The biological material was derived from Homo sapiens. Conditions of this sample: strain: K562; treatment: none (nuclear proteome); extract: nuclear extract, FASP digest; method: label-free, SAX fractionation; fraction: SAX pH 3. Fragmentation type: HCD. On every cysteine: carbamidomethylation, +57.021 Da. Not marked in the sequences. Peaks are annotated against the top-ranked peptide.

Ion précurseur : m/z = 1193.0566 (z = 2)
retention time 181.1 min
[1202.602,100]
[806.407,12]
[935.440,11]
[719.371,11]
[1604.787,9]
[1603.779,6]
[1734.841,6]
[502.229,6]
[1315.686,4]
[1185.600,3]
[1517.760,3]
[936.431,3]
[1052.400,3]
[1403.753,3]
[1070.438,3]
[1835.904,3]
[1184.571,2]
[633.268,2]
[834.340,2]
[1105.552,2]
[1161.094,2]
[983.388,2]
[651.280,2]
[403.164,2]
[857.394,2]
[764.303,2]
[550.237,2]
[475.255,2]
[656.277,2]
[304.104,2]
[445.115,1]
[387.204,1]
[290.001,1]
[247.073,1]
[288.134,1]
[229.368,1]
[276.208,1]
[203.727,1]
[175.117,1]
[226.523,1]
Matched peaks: 475.255 y4 | 719.371 y6 +PF | 806.407 y7 +S | 935.440 y8 +E | 1105.552 y10 +GI | 1202.602 y11 +P | 1315.686 y12 +I | 1603.779 y15 +SNS | 1734.841 y16 +M | 1835.904 y17 +T | 247.073 b2 +MD | 403.164 b4 +VG | 550.237 b5 +F | 651.280 b6 +T | 983.388 b9 +MSN | 1070.438 b10 +S | 1184.571 y11-H2O | 1185.600 y11-NH3 | 633.268 b6-H2O | 764.303 b7-H2O | 1052.400 b10-H2O | 502.229 internal-PFEQ | 1604.787 y15 M+1
Likeliest peptide: MDVGFTMSNSIPGIESPFEQAK
Est. probability: 0.99
Theoretical neutral mass: 2384.1028 Da; From protein: X-ray repair cross-complementing protein 5 (XRCC5, P13010); Neutral mass: 2384.099 Da; Stretches of unproven order: M1-D2, V3-G4, S8-N9, G13-I14, P17-F18, E19-K22